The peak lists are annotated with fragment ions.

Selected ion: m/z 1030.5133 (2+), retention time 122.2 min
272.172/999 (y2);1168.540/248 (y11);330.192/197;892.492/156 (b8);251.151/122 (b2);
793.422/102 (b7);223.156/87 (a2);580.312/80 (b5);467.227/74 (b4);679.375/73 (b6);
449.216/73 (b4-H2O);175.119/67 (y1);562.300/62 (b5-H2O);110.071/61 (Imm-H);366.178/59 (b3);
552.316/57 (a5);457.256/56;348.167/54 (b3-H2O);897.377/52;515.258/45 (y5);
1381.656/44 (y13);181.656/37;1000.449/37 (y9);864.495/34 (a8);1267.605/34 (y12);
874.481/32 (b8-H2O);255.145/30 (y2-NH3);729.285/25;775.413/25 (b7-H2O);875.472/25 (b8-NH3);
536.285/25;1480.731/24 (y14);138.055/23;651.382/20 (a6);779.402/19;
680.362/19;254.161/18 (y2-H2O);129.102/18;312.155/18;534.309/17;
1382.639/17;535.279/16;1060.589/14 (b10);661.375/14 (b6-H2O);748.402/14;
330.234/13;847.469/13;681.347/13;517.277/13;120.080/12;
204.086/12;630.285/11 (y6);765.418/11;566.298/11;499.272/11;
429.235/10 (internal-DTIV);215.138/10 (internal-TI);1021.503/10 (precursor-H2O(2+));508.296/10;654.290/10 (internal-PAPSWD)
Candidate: HLDTIVNVPAPSWDAGDPR (prob. 0.99)
Modified residues: none | Elemental formula: C91H138N26O29 | Precursor mass error: -0.1 ppm | Cleavages seen: 12 of 18 | Taxon: Mycobacterium tuberculosis | Measured neutral mass: 2059.012 Da

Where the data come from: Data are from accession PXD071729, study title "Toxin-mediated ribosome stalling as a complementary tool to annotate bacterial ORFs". This one is from Mycobacterium tuberculosis H37Rv. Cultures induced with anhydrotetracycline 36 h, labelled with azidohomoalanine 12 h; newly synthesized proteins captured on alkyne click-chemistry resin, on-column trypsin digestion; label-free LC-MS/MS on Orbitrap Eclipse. Protease: trypsin. The instrument was Orbitrap Eclipse.